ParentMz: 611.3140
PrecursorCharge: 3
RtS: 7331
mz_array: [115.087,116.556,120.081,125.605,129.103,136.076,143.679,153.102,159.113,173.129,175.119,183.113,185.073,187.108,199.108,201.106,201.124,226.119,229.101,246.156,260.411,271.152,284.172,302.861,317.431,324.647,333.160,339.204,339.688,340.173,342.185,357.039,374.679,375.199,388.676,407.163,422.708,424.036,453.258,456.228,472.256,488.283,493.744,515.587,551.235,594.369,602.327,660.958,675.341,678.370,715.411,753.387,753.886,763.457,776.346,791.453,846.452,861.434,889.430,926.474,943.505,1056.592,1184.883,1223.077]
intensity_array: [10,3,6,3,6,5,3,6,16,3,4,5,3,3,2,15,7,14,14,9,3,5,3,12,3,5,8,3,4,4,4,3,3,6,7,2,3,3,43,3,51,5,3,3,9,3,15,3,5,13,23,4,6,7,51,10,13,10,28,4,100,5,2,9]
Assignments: 175.119 = y1+, 201.106 = internal-PM-CO, 226.119 = internal-PQ, 229.101 = internal-PM, 246.156 = y2+, 271.152 = b2+, 324.647 = b5++, 339.204 = internal-LPQ, 339.688 = b6-H3PO4++, 340.173 = b3-H3PO4+, 342.185 = internal-IPM, 375.199 = y3+, 388.676 = b6++, 453.258 = b4-H3PO4+, 456.228 = internal-PMLN, 472.256 = y8++, 488.283 = y4+, 493.744 = b8++, 551.235 = b4+, 602.327 = y5+, 678.370 = b6-H3PO4+, 715.411 = y6+, 776.346 = b6+, 791.453 = b7-H3PO4+, 846.452 = y7+, 861.434 = a7+, 889.430 = b7+, 926.474 = y8-NH3+, 943.505 = y8+, 1056.592 = y9+
Ranking:
#1 RNS(+79.97)LPQIPMLNLEAR [0.99]
Modified residues: phosphorylation on S3 | Mass error: +1.4 ppm | Bonds covered: 12 of 14 | Taxon: Homo sapiens | Order taken from the database: R1-N2, S3-L4

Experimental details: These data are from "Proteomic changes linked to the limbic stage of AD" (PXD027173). This one is from Homo sapiens. Sample conditions: material: brain tissue, entorhinal cortex; clinical group: Alzheimer's disease (Braak stage III-IV); extract: Fe(III)-IMAC phosphopeptide enrichment. Digested with trypsin. Precursors were fragmented using HCD; instrument: Q Exactive HF.